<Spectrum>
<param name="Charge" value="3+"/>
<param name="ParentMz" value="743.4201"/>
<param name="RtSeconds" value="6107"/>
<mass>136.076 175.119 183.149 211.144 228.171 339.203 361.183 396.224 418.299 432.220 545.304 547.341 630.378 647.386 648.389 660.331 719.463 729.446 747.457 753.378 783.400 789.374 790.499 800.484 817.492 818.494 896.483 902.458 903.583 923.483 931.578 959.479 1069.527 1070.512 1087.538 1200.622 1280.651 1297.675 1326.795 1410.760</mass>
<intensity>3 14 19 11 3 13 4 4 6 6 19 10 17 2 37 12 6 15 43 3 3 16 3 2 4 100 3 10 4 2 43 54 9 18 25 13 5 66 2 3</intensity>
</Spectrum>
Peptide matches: {"[TMTpro]-LETVALPLQGLEDLAADR": "secure"}
Elemental formula: C92[13C]7H167N23[15N]2O32 | Error: +0.0 ppm | Matched intensity: 96% | Backbone bonds with an ion: 16 of 17 | Source protein: Microtubule-actin cross-linking factor 1 (Macf1, D3ZHV2) | Protein positions: 2705-2722 | Organism: Rattus norvegicus | Precursor neutral mass: 2227.238 Da | Order taken from the database: A16-D17
Annotation:
- y(1), 175.119
- internal-LP-CO, 183.149
- internal-LP, 211.144
- internal-PLQ, 339.203
- y(3), 361.183
- internal-PLQG, 396.224
- b(1), 418.299
- y(4), 432.220
- y(5), 545.304
- b(2), 547.341
- b(3)-H2O, 630.378
- b(3), 648.389
- y(6), 660.331
- a(4), 719.463
- b(4)-H2O, 729.446
- b(4), 747.457
- y(7), 789.374
- a(5), 790.499
- b(5)-H2O, 800.484
- b(5), 818.494
- y(8), 902.458
- a(6), 903.583
- b(6), 931.578
- y(9), 959.479
- y(10)-H2O, 1069.527
- y(10)-NH3, 1070.512
- y(10), 1087.538
- y(11), 1200.622
- y(12)-NH3, 1280.651
- y(12), 1297.675
- b(10), 1326.795
- y(13), 1410.760

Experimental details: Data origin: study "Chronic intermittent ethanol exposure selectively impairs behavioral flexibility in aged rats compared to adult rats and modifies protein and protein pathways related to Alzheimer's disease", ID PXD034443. Taxonomy: Rattus norvegicus. Recorded for this sample: material: hippocampus; time: aged (70 weeks old at start); tmt mix: ethanol gavage and water gavage rats; fraction: 3. The protein sample was treated with trypsin for digestion. Measurements were performed with Q Exactive HF as the instrument.